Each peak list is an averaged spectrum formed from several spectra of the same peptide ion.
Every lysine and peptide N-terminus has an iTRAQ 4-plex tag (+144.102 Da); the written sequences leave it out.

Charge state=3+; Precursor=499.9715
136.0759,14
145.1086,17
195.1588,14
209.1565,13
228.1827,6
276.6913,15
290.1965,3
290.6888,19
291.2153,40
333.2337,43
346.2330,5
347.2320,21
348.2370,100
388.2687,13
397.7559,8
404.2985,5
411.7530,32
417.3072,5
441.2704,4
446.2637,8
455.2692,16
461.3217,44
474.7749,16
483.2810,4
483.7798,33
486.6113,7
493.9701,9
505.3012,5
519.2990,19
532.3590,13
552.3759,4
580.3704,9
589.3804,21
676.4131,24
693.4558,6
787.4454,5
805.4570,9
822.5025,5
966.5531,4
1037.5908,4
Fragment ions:
m/z 291.2153: y1 +K
m/z 348.2370: y2 +G
m/z 461.3217: y3 +L
m/z 532.3590: y4 +A
m/z 589.3804: y5 +G
m/z 676.4131: y6 +S
m/z 805.4570: y7 +E
m/z 417.3072: b1 +K
m/z 209.1565: b1(2+)
m/z 580.3704: b2 +Y
m/z 290.6888: b2(2+)
m/z 693.4558: b3 +I
m/z 347.2320: b3(2+)
m/z 822.5025: b4 +E
m/z 411.7530: b4(2+)
m/z 455.2692: b5(2+) +S
m/z 966.5531: b6 +G
m/z 483.7798: b6(2+)
m/z 1037.5908: b7 +A
m/z 519.2990: b7(2+)
m/z 787.4454: y7-H2O
m/z 446.2637: b5-H2O(2+)
m/z 474.7749: b6-H2O(2+)
m/z 552.3759: a2
m/z 493.9701: p-H2O(3+)
m/z 136.0759: imm(Y)
m/z 145.1086: intact tag
Best candidate: KYIESGALGK
Assignment confidence: 99%
Lower-ranked matches: none found
Modified residues: only the fixed ones
Intensity explained: 80%
Cleavages seen: 9 of 9
Order not shown by the fragments: none

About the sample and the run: Biological source: Plasmodium falciparum. The data were collected using HCD fragmentation.